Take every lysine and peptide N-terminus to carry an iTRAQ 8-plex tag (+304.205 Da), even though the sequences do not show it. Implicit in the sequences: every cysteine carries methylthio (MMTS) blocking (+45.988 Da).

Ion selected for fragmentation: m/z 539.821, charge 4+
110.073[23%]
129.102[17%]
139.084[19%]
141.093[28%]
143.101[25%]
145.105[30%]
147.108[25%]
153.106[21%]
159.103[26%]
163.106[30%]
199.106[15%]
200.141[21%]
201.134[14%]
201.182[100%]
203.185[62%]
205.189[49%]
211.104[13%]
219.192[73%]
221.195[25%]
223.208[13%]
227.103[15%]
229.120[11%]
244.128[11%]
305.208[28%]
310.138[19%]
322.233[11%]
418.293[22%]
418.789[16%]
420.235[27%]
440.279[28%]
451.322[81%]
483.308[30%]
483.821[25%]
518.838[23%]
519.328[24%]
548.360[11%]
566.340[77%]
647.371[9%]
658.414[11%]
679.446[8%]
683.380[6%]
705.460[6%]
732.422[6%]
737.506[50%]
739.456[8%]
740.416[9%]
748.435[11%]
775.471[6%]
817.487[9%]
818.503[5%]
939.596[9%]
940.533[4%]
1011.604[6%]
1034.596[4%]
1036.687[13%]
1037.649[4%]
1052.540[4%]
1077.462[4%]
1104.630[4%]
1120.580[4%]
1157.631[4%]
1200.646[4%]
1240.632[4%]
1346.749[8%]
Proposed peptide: KVEAPETNIDK
Est. probability: 99%
Formula: C74[13C]21H162N23[15N]3O29
Matched intensity: 24%
Bond coverage: 6 of 10
Protein: Zinc finger CCCH domain-containing protein 11A (ZC3H11A, O75152)
Location: 310-320
Species: Homo sapiens
Measured neutral mass: 2155.255 Da
Explained peaks: 451.322: y1 | 566.340: y2 | 737.506: b1 | 418.789: b2^2 | 483.308: b3^2 | 518.838: b4^2 | 775.471: y4-H2O | 1346.749: b7-NH3 | 305.208: tag ion

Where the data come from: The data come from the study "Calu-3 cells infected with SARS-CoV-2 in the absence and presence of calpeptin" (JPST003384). Sample organism: Homo sapiens. Sample details: strain: Calu-3; material: cells. Protease used: trypsin. For these measurements the instrument was TripleTOF 5600.